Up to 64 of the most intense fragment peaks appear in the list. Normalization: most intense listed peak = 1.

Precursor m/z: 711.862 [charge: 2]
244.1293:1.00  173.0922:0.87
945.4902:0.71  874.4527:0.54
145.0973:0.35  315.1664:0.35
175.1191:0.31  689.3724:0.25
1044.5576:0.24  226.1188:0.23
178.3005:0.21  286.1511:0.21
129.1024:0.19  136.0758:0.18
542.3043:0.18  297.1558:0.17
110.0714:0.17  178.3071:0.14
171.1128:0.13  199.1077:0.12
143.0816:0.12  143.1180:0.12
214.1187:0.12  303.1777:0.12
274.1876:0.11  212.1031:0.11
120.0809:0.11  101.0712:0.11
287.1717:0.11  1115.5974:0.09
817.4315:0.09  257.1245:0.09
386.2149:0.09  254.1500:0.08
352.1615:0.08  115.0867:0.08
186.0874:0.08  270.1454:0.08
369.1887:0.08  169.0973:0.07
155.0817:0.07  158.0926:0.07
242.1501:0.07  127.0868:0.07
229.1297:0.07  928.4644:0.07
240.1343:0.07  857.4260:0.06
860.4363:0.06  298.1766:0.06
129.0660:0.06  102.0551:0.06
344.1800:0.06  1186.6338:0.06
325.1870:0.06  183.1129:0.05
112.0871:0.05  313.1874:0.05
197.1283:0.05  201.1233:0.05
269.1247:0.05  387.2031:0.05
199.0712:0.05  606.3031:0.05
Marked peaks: 175.12 -> y1 +R | 303.18 -> y2 +Q | 606.30 -> y5 +GVM[Oxidation] | 173.09 -> b2 +TA | 244.13 -> b3 +A | 315.17 -> b4 +A | 158.09 -> y1-NH3 | 286.15 -> y2-NH3 | 386.21 -> y3-CH4SO | 542.30 -> y5-CH4SO | 689.37 -> y6-CH4SO | 817.43 -> y7-CH4SO | 874.45 -> y8-CH4SO | 945.49 -> y9-CH4SO | 1044.56 -> y10-CH4SO | 1115.60 -> y11-CH4SO | 1186.63 -> y12-CH4SO | 155.08 -> b2-H2O | 226.12 -> b3-H2O | 297.16 -> b4-H2O | 145.10 -> a2 | 287.17 -> a4 | 115.09 -> AA-CO internal | 129.07 -> AG internal | 143.08 -> AA internal | 143.12 -> AV-CO internal | 171.11 -> AV internal | 186.09 -> GQ internal | 214.12 -> AAA internal | 242.15 -> AAV internal | 257.12 -> AGQ internal | 313.19 -> AAAV internal | 101.07 -> immonium Q | 112.09 -> immonium R-NH3 | 120.08 -> immonium F
Likeliest peptide: TAAAVAGQFGVM[Oxidation]QR
Confidence in the match: very high
Runners-up: none close
Modifications: oxidation on M12
Share of listed intensity explained: 74%
Backbone bonds with an ion: 6 of 13
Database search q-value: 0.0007

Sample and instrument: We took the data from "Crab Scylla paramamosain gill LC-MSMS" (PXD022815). The sample originates from Scylla paramamosain. Label-free proteomics of mud crab gills to study responses to low (5 ppt) and high (33 ppt) salinity compared with 25 ppt control, after 6 hours and 10 days of exposure. Three individuals per group were sampled. The protease here was trypsin. These are HCD spectra acquired on Orbitrap Fusion Lumos.